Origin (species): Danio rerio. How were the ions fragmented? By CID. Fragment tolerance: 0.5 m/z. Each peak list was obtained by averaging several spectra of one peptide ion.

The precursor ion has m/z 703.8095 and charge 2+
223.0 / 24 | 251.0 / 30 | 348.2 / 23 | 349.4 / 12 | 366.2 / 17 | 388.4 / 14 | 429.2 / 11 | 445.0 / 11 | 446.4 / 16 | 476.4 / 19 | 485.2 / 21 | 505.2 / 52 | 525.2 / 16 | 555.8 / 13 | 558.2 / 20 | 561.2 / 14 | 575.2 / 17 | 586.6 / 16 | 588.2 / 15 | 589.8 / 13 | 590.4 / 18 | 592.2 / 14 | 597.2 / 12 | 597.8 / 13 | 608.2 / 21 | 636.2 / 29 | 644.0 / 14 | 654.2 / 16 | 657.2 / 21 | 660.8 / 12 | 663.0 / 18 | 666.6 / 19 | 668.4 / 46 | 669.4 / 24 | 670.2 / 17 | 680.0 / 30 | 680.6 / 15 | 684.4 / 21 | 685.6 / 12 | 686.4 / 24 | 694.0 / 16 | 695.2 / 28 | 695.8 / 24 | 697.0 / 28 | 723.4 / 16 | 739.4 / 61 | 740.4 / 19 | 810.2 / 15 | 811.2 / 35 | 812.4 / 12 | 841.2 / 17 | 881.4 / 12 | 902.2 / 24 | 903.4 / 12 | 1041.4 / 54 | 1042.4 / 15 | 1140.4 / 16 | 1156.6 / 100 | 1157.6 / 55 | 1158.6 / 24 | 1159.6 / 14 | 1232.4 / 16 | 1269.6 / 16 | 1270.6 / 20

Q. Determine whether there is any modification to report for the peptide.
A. Yes, the peptide is modified: carbamidomethylation on C4.

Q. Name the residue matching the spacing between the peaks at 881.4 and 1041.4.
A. Gap of 160.0 observed, consistent with residue mass 160.0 for cysteine (C) with carbamidomethylation.

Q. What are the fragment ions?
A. y10 1156.6; y6 739.4; y10 13C 1157.6; y9 1041.4; y4 505.2; y5 or b6 668.4; b2 251.0; parent-H2O^2+ 695.2; b3-H2O 348.2; y6 13C 740.4; b3 366.2; b11 1232.4; y11 1269.6; y9 13C 1042.4; b5 597.2; y8 881.4

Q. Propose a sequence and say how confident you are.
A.
1. HIDC(+57.02)AAAYSNER (secure)

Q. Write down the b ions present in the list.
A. b2, b3, b5 and b11.

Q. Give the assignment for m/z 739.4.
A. The signal at m/z 739.4 corresponds to y6, namely the last 6 residues (AYSNER), charge 1+.

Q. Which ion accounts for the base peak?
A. The signal at m/z 1156.6 is annotated y10: the last 10 residues (DCAAAYSNER), charge 1+.

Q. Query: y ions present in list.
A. y4, y6, y8, y9, y10 and y11.